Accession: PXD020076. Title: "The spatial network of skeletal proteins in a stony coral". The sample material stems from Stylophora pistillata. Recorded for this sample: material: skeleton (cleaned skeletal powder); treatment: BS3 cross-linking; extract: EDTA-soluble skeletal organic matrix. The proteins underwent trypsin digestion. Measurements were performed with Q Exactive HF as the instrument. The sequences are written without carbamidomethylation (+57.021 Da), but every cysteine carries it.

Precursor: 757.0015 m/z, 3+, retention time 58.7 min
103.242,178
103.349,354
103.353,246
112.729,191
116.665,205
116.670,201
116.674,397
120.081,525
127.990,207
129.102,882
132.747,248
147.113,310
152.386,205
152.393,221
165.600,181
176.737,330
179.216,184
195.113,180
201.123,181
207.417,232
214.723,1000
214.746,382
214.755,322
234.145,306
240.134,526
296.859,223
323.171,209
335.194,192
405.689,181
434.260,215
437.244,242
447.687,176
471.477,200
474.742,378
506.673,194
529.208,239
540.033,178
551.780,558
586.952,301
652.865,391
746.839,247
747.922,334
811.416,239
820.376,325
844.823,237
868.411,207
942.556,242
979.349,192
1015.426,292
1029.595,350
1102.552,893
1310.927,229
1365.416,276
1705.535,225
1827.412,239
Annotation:
147.113,y(1) +K
234.145,y(2) +S
335.194,y(3) +T
434.260,y(4) +V
811.416,y(7) +YVD
474.742,y(8)++ +H
1102.552,y(10) +PG
551.780,y(10)++
746.839,y(13)++ +TCE
820.376,y(14)++ +F
1015.426,y(17)++ +ECT
240.134,b(2) +(pyro)-QK
529.208,b(4) +EC
129.102,y(1)-H2O
120.081,immonium F
Candidate peptides:
1) (pyro)-QKECTFTCEPGHYVDVTSK [99%]
Chemical formula: C97H145N25O34S2; Mass error: -0.0 ppm; Share of listed intensity explained: 37%; Bonds covered: 11 of 18; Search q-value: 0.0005; Protein match: UPF0577 protein KIAA1324-like (AWC38_SpisGene5271, A0A2B4SJ47); Species: Stylophora pistillata; Measured neutral mass: 2267.983 Da